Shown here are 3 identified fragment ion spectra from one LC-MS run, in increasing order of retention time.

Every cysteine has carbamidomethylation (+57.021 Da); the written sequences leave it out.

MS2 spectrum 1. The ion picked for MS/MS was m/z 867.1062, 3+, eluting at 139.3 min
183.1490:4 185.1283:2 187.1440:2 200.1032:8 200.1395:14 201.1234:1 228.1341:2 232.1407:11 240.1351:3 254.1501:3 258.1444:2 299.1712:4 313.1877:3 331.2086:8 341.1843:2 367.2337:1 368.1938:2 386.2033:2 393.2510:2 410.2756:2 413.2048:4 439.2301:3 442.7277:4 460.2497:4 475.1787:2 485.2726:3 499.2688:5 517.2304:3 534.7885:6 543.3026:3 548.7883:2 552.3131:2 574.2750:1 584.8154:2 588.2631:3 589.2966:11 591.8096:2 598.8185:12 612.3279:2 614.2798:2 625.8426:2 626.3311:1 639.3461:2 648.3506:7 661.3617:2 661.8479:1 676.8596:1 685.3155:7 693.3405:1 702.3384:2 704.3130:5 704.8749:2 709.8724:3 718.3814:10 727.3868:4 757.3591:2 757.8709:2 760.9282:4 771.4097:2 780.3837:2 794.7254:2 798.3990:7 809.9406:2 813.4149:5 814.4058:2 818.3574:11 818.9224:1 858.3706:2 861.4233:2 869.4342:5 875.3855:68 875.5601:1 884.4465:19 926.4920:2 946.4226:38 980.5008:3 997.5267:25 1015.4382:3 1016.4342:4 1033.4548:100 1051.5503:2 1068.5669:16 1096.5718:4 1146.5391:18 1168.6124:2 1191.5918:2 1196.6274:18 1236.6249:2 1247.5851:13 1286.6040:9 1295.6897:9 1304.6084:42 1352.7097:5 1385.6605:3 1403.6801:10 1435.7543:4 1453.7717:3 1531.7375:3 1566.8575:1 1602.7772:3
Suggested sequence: AKPISDSNAIAQVGTISAGNDEEVGR
Conf.: very high
Alternatives: none
Intensity explained: 86%
Fragment ions: {"y2": 232.1407, "y3": 331.2086, "y4": 460.2497, "y5": 589.2966, "y6": 704.3130, "y7": 818.3574, "y8": 875.3855, "y9": 946.4226, "y10": 1033.4548, "y10^2": 517.2304, "y11": 1146.5391, "y12": 1247.5851, "y13": 1304.6084, "y14": 1403.6801, "y14^2": 702.3384, "y15": 1531.7375, "y16": 1602.7772, "b2": 200.1395, "b4": 410.2756, "b8": 813.4149, "b9": 884.4465, "b9^2": 442.7277, "b10": 997.5267, "b10^2": 499.2688, "b11": 1068.5669, "b11^2": 534.7885, "b12": 1196.6274, "b12^2": 598.8185, "b13": 1295.6897, "b13^2": 648.3506, "b14": 1352.7097, "b14^2": 676.8596, "b15": 1453.7717, "b15^2": 727.3868, "b16": 1566.8575, "y10-H2O": 1015.4382, "y10-NH3": 1016.4342, "y13-H2O": 1286.6040, "y14-H2O": 1385.6605, "y14-H2O^2": 693.3405, "y15-H2O^2": 757.3591, "y24-H2O^2": 1191.5918, "b4-NH3": 393.2510, "b7-H2O^2": 341.1843, "b10-NH3": 980.5008, "b11-NH3": 1051.5503, "b13-H2O^2": 639.3461, "b15-H2O": 1435.7543, "b15-H2O^2": 718.3814, "b17-NH3^2": 818.9224, "precursor-NH3^3": 861.4233, "internal AI": 185.1283, "internal AQ": 200.1032, "internal IS": 201.1234, "internal QV": 228.1341, "internal VGT-H2O": 240.1351, "internal VGT": 258.1444, "internal NAI": 299.1712, "internal IAQ": 313.1877, "internal SNAI": 386.2033, "internal PISD": 413.2048, "internal PISDSN": 614.2798}

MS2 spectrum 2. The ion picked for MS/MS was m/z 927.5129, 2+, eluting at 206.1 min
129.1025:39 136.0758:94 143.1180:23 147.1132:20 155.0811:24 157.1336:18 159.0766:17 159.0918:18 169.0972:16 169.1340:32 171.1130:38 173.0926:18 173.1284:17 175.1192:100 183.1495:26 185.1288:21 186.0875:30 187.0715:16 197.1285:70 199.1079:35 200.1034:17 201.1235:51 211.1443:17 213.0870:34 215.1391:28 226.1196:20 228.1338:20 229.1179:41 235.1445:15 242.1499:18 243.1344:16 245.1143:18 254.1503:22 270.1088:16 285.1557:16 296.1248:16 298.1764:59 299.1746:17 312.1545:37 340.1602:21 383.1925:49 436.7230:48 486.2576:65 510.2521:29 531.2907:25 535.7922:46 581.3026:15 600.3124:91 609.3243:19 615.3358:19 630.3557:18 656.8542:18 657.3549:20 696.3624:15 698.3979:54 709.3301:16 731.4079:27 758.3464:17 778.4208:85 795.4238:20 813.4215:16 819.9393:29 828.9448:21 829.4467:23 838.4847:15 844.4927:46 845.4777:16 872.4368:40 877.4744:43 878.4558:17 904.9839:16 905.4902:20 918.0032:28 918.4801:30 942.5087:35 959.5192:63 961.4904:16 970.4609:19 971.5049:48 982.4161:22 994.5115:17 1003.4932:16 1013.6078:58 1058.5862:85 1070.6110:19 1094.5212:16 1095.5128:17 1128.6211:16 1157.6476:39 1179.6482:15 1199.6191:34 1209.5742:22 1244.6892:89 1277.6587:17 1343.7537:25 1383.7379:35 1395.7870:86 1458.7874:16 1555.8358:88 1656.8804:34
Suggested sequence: VPTPN(deam)VSVVDLTVNLER at M+1
Conf.: high
Alternatives: none
Intensity explained: 38%
Fragment ions: {"y1": 175.1192, "y4": 531.2907, "y5": 630.3557, "y6": 731.4079, "y7": 844.4927, "y8": 959.5192, "y9": 1058.5862, "y10": 1157.6476, "y11": 1244.6892, "y12": 1343.7537, "y13": 1458.7874, "y14": 1555.8358, "y14^2": 778.4208, "y15": 1656.8804, "y15^2": 828.9448, "y16^2": 877.4744, "b2": 197.1285, "b3": 298.1764, "b5": 510.2521, "b6": 609.3243, "b7": 696.3624, "b8": 795.4238, "y15-H2O^2": 819.9393, "a2": 169.1340, "precursor-H2O^2": 918.0032, "precursor-NH3^2": 918.4801, "internal PN(deam)V": 312.1545, "y15^2 isotope": 829.4467}

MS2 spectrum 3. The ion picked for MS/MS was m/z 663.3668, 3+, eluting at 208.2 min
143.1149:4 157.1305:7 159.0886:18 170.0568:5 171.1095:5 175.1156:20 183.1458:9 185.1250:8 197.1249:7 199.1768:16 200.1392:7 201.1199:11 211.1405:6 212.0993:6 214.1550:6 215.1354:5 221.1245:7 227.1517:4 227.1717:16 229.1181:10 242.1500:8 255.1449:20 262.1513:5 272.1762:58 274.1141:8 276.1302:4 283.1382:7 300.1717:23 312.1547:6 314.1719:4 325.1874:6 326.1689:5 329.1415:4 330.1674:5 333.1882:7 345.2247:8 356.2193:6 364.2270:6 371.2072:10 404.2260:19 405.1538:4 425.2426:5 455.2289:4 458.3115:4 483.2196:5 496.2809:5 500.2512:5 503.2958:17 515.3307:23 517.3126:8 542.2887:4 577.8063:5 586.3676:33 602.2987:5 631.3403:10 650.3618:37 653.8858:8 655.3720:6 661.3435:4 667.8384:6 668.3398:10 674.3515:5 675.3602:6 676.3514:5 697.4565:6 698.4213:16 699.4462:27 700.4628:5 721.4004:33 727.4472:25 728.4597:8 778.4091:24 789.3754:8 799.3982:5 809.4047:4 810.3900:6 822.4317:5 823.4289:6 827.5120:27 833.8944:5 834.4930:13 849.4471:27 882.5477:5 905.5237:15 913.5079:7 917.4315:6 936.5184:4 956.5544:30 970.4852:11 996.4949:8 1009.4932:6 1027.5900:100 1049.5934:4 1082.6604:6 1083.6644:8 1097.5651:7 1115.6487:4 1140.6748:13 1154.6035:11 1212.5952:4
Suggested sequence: LIEPTSGNTGIALAFVAASR
Conf.: very high
Alternatives: none
Intensity explained: 21%
Fragment ions: {"y1": 175.1156, "y2": 262.1513, "y3": 333.1882, "y4": 404.2260, "y5": 503.2958, "y6": 650.3618, "y7": 721.4004, "y8": 834.4930, "y9": 905.5237, "b2": 227.1717, "b3": 356.2193, "b10": 970.4852, "b12": 1154.6035, "a2": 199.1768, "internal GIA": 242.1500}

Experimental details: The protein sample was treated with trypsin for digestion. Instrument = Q Exactive; fragmentation = HCD.